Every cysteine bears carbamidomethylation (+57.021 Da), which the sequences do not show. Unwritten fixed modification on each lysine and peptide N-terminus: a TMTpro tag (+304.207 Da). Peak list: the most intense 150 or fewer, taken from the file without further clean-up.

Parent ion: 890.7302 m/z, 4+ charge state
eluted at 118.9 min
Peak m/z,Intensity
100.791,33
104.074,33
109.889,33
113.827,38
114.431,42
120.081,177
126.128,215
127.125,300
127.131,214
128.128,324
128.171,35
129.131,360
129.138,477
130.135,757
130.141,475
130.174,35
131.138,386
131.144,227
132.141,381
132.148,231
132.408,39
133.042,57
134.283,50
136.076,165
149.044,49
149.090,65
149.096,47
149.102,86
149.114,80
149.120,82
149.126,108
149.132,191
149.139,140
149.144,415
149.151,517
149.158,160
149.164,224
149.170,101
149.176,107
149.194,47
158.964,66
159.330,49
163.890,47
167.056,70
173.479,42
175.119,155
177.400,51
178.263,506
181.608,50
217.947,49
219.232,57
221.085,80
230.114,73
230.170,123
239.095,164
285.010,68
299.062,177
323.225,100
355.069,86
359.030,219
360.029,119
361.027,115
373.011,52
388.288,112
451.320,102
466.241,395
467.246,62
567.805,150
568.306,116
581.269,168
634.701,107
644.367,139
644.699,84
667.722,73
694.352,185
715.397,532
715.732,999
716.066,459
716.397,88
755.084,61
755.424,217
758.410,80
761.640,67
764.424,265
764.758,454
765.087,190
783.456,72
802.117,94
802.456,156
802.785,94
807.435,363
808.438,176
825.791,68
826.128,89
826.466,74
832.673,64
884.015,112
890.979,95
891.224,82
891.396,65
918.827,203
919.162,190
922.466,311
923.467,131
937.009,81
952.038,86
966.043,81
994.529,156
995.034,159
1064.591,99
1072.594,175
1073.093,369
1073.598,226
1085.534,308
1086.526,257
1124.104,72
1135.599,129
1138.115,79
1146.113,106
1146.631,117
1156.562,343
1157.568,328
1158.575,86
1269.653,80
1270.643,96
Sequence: RPWFAGDKVTYVDFLAYDILDQYR
ID confidence: 0.99
Other contenders: -
Formula: C156[13C]14H249N35[15N]4O44
Calculated mass: 3558.8797 Da
Precursor mass error: +3.4 ppm
Bonds covered: 12 of 23
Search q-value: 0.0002
Annotated peaks: 120.081 (imm F), 126.128 (reporter ion), 127.125 (reporter ion), 127.131 (reporter ion), 128.128 (reporter ion), 129.131 (reporter ion), 129.138 (reporter ion), 130.135 (reporter ion), 130.141 (reporter ion), 131.138 (reporter ion), 131.144 (reporter ion), 132.141 (reporter ion), 132.148 (reporter ion), 136.076 (imm Y), 175.119 (y1+), 466.241 (y3+), 467.246 (y3+ 13C), 567.805 (b7++), 568.306 (b7++ 13C), 581.269 (y4+), 694.352 (y5+), 715.397 (b13+++), 715.732 (b13+++ 13C), 716.066 (b13+++ 13C2), 716.397 (b13+++ 13C3), 764.424 (b14+++), 764.758 (b14+++ 13C), 765.087 (b14+++ 13C2), 802.117 (b15+++), 802.456 (b15+++ 13C), 802.785 (b15+++ 13C2), 807.435 (y6+), 808.438 (y6+ 13C), 825.791 (b16+++), 826.128 (b16+++ 13C), 826.466 (b16+++ 13C2), 884.015 (b10++), 922.466 (y7+), 923.467 (y7+ 13C), 1072.594 (b13++), 1073.093 (b13++ 13C), 1073.598 (b13++ 13C2), 1085.534 (y8+), 1156.562 (y9+), 1157.568 (y9+ 13C), 1158.575 (y9+ 13C2), 1269.653 (y10+)

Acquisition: The sample comes from Mus musculus. Sample conditions: material: heart. The sample was digested using trypsin. The instrument was Orbitrap Fusion Lumos, and the fragmentation method was HCD.